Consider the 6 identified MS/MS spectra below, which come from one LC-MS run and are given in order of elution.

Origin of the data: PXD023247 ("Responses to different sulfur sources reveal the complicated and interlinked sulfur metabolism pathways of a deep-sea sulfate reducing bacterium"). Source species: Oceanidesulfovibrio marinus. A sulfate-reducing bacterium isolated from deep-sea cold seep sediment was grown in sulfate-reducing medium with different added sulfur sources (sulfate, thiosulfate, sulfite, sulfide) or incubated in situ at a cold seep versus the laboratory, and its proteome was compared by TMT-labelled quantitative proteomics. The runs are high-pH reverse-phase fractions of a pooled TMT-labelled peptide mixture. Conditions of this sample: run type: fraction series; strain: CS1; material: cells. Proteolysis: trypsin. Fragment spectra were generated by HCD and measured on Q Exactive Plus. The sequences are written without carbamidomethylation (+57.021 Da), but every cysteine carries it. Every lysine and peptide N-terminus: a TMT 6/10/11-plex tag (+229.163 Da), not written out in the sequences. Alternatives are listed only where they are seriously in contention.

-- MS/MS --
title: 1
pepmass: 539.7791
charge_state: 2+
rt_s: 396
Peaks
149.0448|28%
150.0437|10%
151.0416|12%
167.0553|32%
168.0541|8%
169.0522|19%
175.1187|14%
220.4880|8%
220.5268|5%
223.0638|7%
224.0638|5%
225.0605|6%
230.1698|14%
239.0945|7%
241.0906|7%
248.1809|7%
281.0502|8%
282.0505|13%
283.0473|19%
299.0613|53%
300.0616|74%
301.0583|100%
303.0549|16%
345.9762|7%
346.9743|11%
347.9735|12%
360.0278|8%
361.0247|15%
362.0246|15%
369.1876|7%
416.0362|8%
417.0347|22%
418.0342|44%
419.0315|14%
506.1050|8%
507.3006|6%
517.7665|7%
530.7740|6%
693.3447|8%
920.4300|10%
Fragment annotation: 175.1187 is y1, 230.1698 is intact tag, 369.1876 is y4-NH3, 530.7740 is precursor-H2O^2, 693.3447 is b4
Assignment: TTTCPGGR
Probability: 0.90
Formula: C40[13C]4H76N13[15N]O15S; Monoisotopic mass: 1077.5440 Da; Bond coverage: 2 of 7; Source protein: 2-oxoglutarate oxidoreductase (DQK91_04190, A0A6P1ZN89); Protein positions: 147-154; Stretches of unproven order: T1-C4, P5-G7

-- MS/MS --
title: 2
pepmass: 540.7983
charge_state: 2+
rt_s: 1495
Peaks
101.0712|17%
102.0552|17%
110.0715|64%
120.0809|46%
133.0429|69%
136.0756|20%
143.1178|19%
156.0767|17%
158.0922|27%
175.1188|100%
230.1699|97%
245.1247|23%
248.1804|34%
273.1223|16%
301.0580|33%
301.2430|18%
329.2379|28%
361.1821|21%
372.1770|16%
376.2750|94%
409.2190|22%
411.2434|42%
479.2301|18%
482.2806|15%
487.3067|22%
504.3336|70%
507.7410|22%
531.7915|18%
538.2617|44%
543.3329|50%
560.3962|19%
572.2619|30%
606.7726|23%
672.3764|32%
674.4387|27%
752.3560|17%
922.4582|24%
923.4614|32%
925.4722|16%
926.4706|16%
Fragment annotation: 102.0552 is immonium E, 120.0809 is immonium F, 158.0922 is y1-NH3, 175.1188 is y1, 230.1699 is intact tag, 245.1247 is y2-NH3, 301.2430 is a1, 329.2379 is b1, 409.2190 is y3, 531.7915 is precursor-H2O^2, 538.2617 is y4, 543.3329 is b3, 672.3764 is b4, 752.3560 is y6
Assignment: VVDEFSR
Probability: 0.95
Formula: C45[13C]4H78N11[15N]O15; Monoisotopic mass: 1079.5814 Da; Bond coverage: 4 of 6; Source protein: HAMP domain-containing protein (DQK91_15310, A0A6P1ZFS9); Protein positions: 395-401; Stretches of unproven order: V2-D3, F5-S6

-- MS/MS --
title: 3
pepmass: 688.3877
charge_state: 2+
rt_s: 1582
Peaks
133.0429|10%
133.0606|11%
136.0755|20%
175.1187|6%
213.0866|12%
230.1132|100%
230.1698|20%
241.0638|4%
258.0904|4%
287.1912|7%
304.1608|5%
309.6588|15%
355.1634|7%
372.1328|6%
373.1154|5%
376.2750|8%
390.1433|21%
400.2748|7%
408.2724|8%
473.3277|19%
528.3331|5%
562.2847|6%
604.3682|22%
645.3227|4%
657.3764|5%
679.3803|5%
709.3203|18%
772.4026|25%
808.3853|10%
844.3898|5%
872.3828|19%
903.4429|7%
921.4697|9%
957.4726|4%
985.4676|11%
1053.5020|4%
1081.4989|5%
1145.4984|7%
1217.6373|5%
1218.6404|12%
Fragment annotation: 230.1698 is intact tag, 287.1912 is b1, 376.2750 is y1, 400.2748 is b2, 473.3277 is y2, 528.3331 is b3, 604.3682 is y3, 657.3764 is b4, 679.3803 is precursor-H2O^2, 772.4026 is b5, 903.4429 is b6
Assignment: GLQEDMPK
Probability: 0.99
Formula: C54[13C]8H104N12[15N]2O18S; Monoisotopic mass: 1374.7583 Da; Bond coverage: 7 of 7; Source protein: Glycine betaine ABC transporter substrate-binding protein (DQK91_03140, A0A6P1ZJF1); Protein positions: 228-235; Stretches of unproven order: none

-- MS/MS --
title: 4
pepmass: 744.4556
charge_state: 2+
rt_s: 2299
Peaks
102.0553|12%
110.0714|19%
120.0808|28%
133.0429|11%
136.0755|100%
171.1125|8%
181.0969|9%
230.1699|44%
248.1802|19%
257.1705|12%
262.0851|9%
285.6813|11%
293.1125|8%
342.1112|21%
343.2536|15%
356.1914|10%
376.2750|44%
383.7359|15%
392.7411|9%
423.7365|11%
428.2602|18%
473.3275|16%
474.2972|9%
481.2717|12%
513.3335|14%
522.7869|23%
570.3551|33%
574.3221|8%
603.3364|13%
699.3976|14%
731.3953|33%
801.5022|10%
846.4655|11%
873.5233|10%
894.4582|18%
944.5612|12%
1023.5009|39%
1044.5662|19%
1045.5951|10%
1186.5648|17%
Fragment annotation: 133.0429 is immonium C(cam), 230.1699 is intact tag, 343.2536 is b1, 376.2750 is y1, 392.7411 is y6-NH3^2, 574.3221 is b3, 801.5022 is y6
Assignment: LACIGPVTAK
Probability: 0.90
Formula: C61[13C]8H120N14[15N]2O17S; Monoisotopic mass: 1486.8947 Da; Bond coverage: 4 of 9; Source protein: uroporphyrinogen-III C-methyltransferase (cobA, A0ABX6NLR4); Protein positions: 463-472; Stretches of unproven order: A2-C3, G5-A9
Probable co-eluting peptide: LMEQYEYPTFEGHK, 3+, precursor 744.05. Ions: 474.2972 is b2, 513.3335 is y2, 570.3551 is y3, 603.3364 is b3, 699.3976 is y4, 731.3953 is b4, 846.4655 is y5, 894.4582 is b5, 1023.5009 is b6, 1044.5662 is y7, 1186.5648 is b7

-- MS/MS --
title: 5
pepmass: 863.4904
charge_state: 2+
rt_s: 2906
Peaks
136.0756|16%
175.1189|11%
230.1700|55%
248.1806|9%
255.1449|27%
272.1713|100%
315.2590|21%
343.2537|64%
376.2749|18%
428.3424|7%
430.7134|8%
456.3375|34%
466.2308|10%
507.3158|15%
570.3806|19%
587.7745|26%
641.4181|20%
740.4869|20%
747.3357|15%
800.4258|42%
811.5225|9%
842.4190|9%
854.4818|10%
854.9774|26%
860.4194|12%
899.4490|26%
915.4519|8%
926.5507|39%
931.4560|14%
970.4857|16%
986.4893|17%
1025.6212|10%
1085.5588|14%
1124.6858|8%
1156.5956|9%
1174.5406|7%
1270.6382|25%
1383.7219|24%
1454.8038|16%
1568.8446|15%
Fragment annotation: 175.1189 is y1, 230.1700 is intact tag, 255.1449 is y2-NH3, 272.1713 is y2, 315.2590 is a1, 343.2537 is b1, 428.3424 is a2, 456.3375 is b2, 570.3806 is b3, 641.4181 is b4, 740.4869 is b5, 800.4258 is y7, 811.5225 is b6, 854.4818 is precursor-H2O^2, 854.9774 is precursor-NH3^2, 915.4519 is y8, 926.5507 is b7, 986.4893 is y9, 1025.6212 is b8, 1085.5588 is y10, 1124.6858 is b9, 1156.5956 is y11, 1270.6382 is y12, 1383.7219 is y13, 1454.8038 is b12
Assignment: LINAVADVVNSEPR
Probability: 0.99
Formula: C72[13C]4H129N20[15N]O24; Monoisotopic mass: 1724.9624 Da; Bond coverage: 11 of 13; Source protein: Alpha-1,4 glucan phosphorylase (DQK91_00720, A0A6P1ZKK9); Protein positions: 634-647; Stretches of unproven order: N10-E12

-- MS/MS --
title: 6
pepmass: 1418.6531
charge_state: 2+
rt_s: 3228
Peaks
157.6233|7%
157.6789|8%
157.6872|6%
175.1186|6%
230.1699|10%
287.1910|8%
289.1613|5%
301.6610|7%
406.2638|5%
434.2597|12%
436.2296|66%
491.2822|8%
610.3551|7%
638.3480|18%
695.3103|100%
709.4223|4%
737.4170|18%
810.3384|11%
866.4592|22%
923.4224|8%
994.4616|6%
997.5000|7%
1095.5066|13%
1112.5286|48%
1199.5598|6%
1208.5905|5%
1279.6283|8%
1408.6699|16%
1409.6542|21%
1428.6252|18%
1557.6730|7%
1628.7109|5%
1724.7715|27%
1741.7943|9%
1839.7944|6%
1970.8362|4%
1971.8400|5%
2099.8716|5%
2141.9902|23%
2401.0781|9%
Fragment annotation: 175.1186 is y1, 230.1699 is intact tag, 287.1910 is b1, 289.1613 is y3, 406.2638 is a2, 434.2597 is b2, 436.2296 is y4, 491.2822 is b3, 610.3551 is a4, 638.3480 is b4, 695.3103 is y7, 709.4223 is a5, 737.4170 is b5, 810.3384 is y8, 866.4592 is b6, 923.4224 is y9, 994.4616 is y10, 997.5000 is b7, 1095.5066 is y11, 1112.5286 is b8, 1199.5598 is b9, 1208.5905 is y12, 1279.6283 is y13, 1408.6699 is y14, 1409.6542 is precursor-H2O^2, 1428.6252 is b12, 1557.6730 is b13, 1628.7109 is b14, 1724.7715 is y18, 1741.7943 is b15, 1839.7944 is y19, 1970.8362 is y20, 1971.8400 is y20+i, 2099.8716 is y21, 2141.9902 is b19, 2401.0781 is b22
Assignment: GFGFVEMDSGGDEAITALDGSDFGGR
Probability: 0.99
Formula: C119[13C]4H183N30[15N]O44S; Monoisotopic mass: 2835.2860 Da; Bond coverage: 20 of 25; Source protein: RNA-binding protein (DQK91_14255, A0A6P1ZE90); Protein positions: 45-70; Stretches of unproven order: G10-D12, G20-D22